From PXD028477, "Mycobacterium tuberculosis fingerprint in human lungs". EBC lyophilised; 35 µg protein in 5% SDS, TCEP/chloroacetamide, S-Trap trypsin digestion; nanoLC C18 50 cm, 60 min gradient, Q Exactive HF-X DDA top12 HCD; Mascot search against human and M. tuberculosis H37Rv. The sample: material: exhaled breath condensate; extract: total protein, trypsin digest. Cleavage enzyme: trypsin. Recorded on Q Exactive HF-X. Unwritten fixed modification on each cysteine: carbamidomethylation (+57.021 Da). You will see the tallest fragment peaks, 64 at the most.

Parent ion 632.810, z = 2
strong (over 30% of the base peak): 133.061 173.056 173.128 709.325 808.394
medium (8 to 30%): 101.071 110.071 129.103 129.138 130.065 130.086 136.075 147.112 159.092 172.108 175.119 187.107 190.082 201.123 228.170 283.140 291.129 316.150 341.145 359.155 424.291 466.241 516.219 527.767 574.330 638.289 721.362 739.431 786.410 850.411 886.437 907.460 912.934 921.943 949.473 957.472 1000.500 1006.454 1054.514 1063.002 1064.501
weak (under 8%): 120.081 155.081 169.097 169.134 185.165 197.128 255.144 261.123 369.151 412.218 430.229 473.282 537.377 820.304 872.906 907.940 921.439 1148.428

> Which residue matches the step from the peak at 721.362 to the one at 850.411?
Difference 129.049, in line with glutamate (E) (residue mass 129.043).

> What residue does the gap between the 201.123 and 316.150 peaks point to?
gap=115.027; residue=aspartate (D); residue mass=115.027

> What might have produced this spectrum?
1. SLDVEM[+15.9949]TAVQR, probability 0.90

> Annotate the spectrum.
173.128 (a2) | 316.150 (b3) | 201.123 (b2) | 175.119 (y1) | 786.410 (y7-64) | 850.411 (y7) | 101.071 (immonium Q) | 721.362 (y6) | 1064.501 (y9) | 574.330 (y5) | 1000.500 (y9-64) | 949.473 (y8) | 466.241 (y8-18^2) | 473.282 (y4)

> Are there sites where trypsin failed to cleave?
It has none.

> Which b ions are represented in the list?
b2 and b3.

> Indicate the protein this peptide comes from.
PPE family protein PPE41 (PPE41, Q79FE1, Mycobacterium tuberculosis), residues 33 to 43.

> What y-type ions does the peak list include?
y1, y4, y5, y6, y7, y8 and y9.